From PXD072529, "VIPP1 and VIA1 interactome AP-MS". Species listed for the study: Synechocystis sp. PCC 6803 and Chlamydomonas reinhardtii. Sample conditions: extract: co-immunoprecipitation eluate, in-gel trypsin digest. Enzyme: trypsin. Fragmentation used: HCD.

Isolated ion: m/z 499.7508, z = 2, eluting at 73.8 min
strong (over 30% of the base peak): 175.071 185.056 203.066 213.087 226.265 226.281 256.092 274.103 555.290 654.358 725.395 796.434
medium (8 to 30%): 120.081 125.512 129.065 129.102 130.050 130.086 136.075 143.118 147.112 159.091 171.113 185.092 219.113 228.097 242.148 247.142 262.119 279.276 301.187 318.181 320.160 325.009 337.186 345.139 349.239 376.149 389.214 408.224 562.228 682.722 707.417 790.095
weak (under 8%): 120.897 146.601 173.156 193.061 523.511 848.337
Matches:
- DSAAVFAW[Trp->Kynurenin]K, 0.90
Mods: oxidation to kynurenine on W8
Calculated monoisotopic mass: 997.4869 Da
Precursor error: +0.2 ppm
Backbone bonds with an ion: 7 of 8
Protein match: Adenosylhomocysteinase (CHLRE_03g204250v5, A8IXE0)
Position in protein: 101-109
Species: Chlamydomonas reinhardtii
Precursor neutral mass: 997.487 Da
Stretches of unproven order: D1-S2
Fragment matches:
imm. F: 120.081
y1-H2O: 129.102
y1-NH3: 130.086
int. AV-CO: 143.118
y1: 147.112
imm. W: 159.091
int. AV: 171.113
a2: 175.071
b2-H2O: 185.056
b2: 203.066
int. FA: 219.113
int. AAV: 242.148
int. VF: 247.142
b3-H2O: 256.092
int. AW[Trp->Kynurenin]: 262.119
b3: 274.103
int. AVF: 318.181
y2-NH3: 320.160
y2: 337.186
b4: 345.139
int. AAVF: 389.214
y3: 408.224
y4: 555.290
y5: 654.358
y6: 725.395
y7: 796.434